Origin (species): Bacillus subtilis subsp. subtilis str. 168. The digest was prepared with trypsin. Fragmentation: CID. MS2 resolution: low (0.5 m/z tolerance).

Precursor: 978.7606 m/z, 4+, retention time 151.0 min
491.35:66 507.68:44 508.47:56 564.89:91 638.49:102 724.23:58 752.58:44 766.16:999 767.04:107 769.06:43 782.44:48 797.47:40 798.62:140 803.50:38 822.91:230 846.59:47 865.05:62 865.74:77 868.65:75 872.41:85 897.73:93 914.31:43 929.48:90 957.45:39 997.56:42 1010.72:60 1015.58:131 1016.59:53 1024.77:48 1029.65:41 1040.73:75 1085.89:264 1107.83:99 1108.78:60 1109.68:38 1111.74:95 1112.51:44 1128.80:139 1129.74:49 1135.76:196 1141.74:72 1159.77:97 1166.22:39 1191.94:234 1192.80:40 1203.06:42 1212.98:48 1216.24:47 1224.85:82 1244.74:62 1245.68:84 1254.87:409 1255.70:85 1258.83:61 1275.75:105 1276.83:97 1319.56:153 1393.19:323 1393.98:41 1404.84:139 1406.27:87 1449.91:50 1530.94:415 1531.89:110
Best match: QAITPNTAAFLFEPIQGEAGIVIPPEGFLQEAAAIC(cam)K
Reliability: strong
Modifications: carbamidomethylation on C36; Theoretical neutral mass: 3911.0179 Da; Backbone bonds with an ion: 8 of 36; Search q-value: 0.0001; Taxon: Bacillus subtilis
Assignments: y4 at 491.35, b11²⁺ at 564.89, b12²⁺ at 638.49, y14²⁺ at 766.16, b8 at 797.47, b9 at 868.65, b10-H2O at 997.56, b10 at 1015.58, b10 isotope at 1016.59, y21²⁺ or b21²⁺ at 1085.89, b11-NH3 at 1111.74, b11 at 1128.80, b11 isotope at 1129.74, b23²⁺ at 1191.94, y24²⁺ at 1254.87, b12-NH3 at 1258.83, b12 at 1275.75, b12 isotope at 1276.83, y25²⁺ at 1319.56, y26²⁺ at 1393.19, b13 at 1404.84, y14 at 1530.94, y14 isotope at 1531.89